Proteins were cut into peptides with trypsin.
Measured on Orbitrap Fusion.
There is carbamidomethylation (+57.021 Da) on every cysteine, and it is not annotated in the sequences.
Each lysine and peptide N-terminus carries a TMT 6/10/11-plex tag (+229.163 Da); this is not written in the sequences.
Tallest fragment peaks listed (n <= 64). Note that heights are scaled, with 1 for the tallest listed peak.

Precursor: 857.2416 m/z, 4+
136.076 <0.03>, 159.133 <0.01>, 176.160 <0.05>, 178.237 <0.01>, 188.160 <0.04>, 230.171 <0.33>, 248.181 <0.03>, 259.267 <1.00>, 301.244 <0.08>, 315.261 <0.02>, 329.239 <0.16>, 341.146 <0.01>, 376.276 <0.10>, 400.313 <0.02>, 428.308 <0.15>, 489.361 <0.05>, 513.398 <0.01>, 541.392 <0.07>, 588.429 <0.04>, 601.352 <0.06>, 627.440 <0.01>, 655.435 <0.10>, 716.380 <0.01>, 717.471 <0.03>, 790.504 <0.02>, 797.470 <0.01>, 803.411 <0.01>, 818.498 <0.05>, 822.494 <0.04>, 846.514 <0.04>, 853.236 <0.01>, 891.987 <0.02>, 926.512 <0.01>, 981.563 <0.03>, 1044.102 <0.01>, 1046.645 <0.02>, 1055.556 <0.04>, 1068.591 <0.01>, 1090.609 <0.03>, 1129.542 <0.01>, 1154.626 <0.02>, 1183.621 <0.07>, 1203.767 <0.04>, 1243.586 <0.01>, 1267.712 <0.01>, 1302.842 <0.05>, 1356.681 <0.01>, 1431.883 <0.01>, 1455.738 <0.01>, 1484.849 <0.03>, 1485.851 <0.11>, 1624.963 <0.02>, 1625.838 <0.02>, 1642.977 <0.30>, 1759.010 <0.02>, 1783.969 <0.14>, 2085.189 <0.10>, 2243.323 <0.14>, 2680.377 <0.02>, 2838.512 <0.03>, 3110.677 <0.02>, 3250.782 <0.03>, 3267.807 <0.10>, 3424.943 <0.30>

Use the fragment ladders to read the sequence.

In neutral form, the 4+ precursor at m/z 857.2416 has a mass of 3424.937 Da.

y ladder (C-terminus first), start = water + proton (19.018):
y1 376.276: +357.258 = K(+229.16)
y2 489.361: +113.085 = L/I
y3 588.429: +99.068 = V
y4 717.471: +129.042 = E
y5 846.514: +129.043 = E
y6 1203.767: +357.253 = K(+229.16)
y7 1302.842: +99.075 = V
y8 1431.883: +129.041 = E
y10 1642.977: +211.094 = a gap that may be N + P (this step gives no order)
y(n) 2243.323: +600.346 = residues not identified by this step
Final y -> MH+: 1182.62 = residues not identified by this step

Start at 1.007 (a proton) and follow the b series from the N-terminus:
b1 329.239: +328.232 = V with the terminal +229.16
b2 428.308: +99.069 = V
b3 541.392: +113.084 = L/I
b4 655.435: +114.043 = N
b5 818.498: +163.063 = Y
b6 981.563: +163.065 = Y
b7 1068.591: +87.028 = S
b8 1183.621: +115.030 = a gap consistent with D
b(n) 1783.969: +600.348 = residues not identified by this step
b(n) 2838.512: +1054.543 = residues not identified by this step
Remainder from the last b ion to MH+ minus water: 569.42 = residues not identified by this step

Reading, N- to C-terminus: VVLNYYS<gap 115.030><gap 600.348><gap 211.094>EVKEEVLK (unresolved stretches are given as masses). L = Leu or Ile.

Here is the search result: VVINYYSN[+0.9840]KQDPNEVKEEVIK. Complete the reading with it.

N[+0.9840] weighs 115.027, for the gap of 115.030.
K[+229.1629]QD weighs 600.343, for the gap of 600.348.
PN weighs 211.096, for the gap of 211.094.
The peptide's calculated mass is 3424.927 Da.

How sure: 90%
Assigned peaks:
* 230.171 = whole tag
* 1642.977 = y10
* 329.239 = b1
* 428.308 = b2
* 2243.323 = y13
* 1783.969 = b11
* 376.276 = y1
* 655.435 = b4
* 301.244 = a1
* 1183.621 = b8
* 541.392 = b3
* 601.352 = internal-N[+0.9840]KQ
* 818.498 = b5
* 489.361 = y2
* 1302.842 = y7
* 1203.767 = y6
* 588.429 = y3
* 846.514 = y5
* 717.471 = y4
* 136.076 = Y immonium
* 981.563 = b6
* 2838.512 = b18
* 400.313 = a2
* 1624.963 = y10-H2O
* 790.504 = a5
* 926.512 = internal-PNEVKE
* 1068.591 = b7
* 797.470 = internal-PNEVK
* 716.380 = internal-N[+0.9840]KQD
* 341.146 = internal-QDP
* 627.440 = a4
* 1431.883 = y8
* 513.398 = a3